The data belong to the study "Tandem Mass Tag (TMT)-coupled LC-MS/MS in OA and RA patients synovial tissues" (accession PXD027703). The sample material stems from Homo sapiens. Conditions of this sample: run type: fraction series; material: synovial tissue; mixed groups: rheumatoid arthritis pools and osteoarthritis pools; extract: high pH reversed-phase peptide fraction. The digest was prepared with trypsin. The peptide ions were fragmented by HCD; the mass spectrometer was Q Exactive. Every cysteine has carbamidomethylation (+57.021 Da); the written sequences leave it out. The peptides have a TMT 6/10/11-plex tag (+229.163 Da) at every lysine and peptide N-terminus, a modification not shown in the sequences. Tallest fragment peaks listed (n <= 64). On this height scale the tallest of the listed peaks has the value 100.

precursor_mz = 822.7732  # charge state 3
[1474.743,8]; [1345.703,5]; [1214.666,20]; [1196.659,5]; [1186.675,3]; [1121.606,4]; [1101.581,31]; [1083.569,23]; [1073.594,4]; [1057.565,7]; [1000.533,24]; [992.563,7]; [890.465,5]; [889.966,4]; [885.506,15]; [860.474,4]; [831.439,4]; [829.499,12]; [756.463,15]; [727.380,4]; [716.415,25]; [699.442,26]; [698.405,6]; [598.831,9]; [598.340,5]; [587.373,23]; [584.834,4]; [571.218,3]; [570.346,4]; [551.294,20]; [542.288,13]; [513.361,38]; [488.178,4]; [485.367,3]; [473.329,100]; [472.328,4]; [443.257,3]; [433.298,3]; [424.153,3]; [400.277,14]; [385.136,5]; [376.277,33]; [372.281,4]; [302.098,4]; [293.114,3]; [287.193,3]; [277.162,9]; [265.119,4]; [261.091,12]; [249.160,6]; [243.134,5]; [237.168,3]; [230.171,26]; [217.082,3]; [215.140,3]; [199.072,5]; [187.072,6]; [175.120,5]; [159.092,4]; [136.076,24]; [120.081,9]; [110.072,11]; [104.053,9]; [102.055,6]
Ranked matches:
1. GIIWGEDTLMEYLENPK (0.99)
Chemical formula: C107[13C]8H178N22[15N]2O33S; Monoisotopic mass: 2465.2918 Da; Backbone bonds with an ion: 16 of 16; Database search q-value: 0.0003; Observed mass: 2465.298 Da; Order not fixed by the main ion series: none
Peak assignments:
376.28: y1
473.33: y2
237.17: y2^2+
587.37: y3
716.42: y4
829.50: y5
992.56: y6
1121.61: y7
727.38: y16^3+
287.19: b1
400.28: b2
513.36: b3
699.44: b4
756.46: b5
885.51: b6
1000.53: b7
1101.58: b8
1214.67: b9
1345.70: b10
1474.74: b11
570.35: y3-NH3
698.41: y4-H2O
1083.57: b8-H2O
1196.66: b9-H2O
372.28: a2
485.37: a3
1186.68: a9
187.07: int. GE
199.07: int. DT-H2O
215.14: int. TL
217.08: int. DT
243.13: int. LE
261.09: int. ME
265.12: int. EY-CO
293.11: int. EY
302.10: int. GED
424.15: int. MEY
488.18: int. WGED
102.06: immonium E
104.05: immonium M
136.08: immonium Y
159.09: immonium W
230.17: whole tag